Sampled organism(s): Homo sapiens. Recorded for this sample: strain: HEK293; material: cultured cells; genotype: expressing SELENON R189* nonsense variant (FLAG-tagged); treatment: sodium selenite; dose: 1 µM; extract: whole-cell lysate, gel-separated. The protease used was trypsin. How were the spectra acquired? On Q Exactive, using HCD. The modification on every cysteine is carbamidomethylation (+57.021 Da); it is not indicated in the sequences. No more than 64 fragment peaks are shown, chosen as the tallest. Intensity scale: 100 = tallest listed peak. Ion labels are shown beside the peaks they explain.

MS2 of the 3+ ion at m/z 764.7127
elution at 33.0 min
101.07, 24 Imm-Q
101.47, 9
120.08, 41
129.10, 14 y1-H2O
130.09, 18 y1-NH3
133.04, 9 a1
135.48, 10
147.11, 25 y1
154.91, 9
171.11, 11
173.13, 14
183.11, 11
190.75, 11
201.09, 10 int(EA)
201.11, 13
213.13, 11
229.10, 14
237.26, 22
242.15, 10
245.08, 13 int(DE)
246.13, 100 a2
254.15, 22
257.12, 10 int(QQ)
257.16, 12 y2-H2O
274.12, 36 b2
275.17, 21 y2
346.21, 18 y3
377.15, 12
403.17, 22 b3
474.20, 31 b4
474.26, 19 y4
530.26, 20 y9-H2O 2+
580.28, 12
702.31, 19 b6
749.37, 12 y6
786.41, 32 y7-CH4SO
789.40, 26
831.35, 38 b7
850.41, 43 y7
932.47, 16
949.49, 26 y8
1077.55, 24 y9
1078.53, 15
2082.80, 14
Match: CIEALDELASLQVTM[Oxidation]QQAQK
ID confidence: firm, 99%
Calculated monoisotopic mass: 2291.1137 Da | Intensity explained: 66% | Backbone bonds with an ion: 13 of 19 | Source protein: PC4 and SFRS1-interacting protein (PSIP1, O75475) | Residues: 373-392 | Species: Homo sapiens